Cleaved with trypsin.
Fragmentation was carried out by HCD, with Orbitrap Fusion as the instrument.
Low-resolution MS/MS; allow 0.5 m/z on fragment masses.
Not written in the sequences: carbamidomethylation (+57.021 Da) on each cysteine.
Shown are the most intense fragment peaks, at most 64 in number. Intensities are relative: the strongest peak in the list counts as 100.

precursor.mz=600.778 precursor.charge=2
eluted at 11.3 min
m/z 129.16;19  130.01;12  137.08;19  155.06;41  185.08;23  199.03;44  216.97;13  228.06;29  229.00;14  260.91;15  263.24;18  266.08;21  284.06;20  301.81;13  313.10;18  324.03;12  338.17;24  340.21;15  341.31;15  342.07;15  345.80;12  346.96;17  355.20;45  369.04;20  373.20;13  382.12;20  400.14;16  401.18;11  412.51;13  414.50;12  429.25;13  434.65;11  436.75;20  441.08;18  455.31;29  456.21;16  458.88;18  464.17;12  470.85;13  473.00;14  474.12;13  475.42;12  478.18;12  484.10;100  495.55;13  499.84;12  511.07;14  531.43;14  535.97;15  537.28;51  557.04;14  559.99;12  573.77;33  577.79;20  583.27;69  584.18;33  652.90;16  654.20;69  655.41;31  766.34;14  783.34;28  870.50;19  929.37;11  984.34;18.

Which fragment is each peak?
155.06 [y(1)], 284.06 [y(2)], 355.20 [y(3)], 484.10 [y(4)], 583.27 [y(5)], 654.20 [y(6)], 783.34 [y(7)], 870.50 [y(8)], 984.34 [y(9)], 216.97 [b(2)], 137.08 [y(1)-H2O], 266.08 [y(2)-H2O], 338.17 [y(3)-NH3], 766.34 [y(7)-NH3], 199.03 [b(2)-H2O], 313.10 [b(3)-H2O], 400.14 [b(4)-H2O], 584.18 [y(5) M+1]

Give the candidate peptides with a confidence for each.
ESNSEAVEAEK(+8), probability 0.99

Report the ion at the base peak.
You are looking at y(4) at m/z 484.10, which corresponds to the last 4 residues (EAEK), charge 1+.

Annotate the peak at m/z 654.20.
m/z 654.20 is due to y(6), that is, the last 6 residues (AVEAEK), charge 1+.